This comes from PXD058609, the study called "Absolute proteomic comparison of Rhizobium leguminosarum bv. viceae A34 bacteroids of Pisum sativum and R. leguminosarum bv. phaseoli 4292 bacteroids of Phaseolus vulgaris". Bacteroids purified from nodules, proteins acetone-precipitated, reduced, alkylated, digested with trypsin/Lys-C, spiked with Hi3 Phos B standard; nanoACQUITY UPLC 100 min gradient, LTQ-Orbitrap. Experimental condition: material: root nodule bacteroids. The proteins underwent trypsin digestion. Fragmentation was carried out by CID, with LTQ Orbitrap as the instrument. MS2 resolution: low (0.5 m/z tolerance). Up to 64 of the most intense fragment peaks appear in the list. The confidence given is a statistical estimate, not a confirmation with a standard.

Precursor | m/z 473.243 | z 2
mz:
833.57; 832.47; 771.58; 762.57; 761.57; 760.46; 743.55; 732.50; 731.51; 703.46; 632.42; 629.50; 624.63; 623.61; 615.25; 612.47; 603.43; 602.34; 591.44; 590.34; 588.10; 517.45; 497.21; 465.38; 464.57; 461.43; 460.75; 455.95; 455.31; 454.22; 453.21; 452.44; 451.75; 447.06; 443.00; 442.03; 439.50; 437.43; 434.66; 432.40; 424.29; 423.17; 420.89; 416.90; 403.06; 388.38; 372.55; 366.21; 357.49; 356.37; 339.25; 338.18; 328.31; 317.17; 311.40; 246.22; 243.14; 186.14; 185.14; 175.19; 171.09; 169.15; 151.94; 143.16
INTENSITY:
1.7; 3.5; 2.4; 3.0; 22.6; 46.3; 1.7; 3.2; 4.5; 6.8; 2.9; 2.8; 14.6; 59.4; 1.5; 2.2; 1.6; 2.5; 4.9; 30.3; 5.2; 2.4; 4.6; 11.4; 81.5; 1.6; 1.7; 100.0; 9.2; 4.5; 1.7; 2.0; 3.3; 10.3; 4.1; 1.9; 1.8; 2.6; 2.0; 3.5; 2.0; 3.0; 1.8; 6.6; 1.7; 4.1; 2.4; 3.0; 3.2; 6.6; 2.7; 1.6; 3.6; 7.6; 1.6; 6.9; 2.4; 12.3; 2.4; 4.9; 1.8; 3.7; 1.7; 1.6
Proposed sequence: GQGLDSAAAR
How sure: 0.99
Competing matches: none found
Mods: none; Molecular formula: C37H64N14O15; Calculated mass: 944.4676 Da; Intensity explained: 45%; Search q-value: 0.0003; Taxon: Rhizobium leguminosarum; Stretches of unproven order: G1-Q2, D5-S6
Labelled peaks: b2-NH3 169.15; y1 175.19; b2 186.14; b3 243.14; y2 246.22; y3 317.17; a4 328.31; b4-NH3 339.25; b4 356.37; y4 388.38; b5-NH3 454.22; p-H2O++ 464.57; y6 590.34; y6 13C 591.44; y7 703.46; y8 760.46; y8 13C 761.57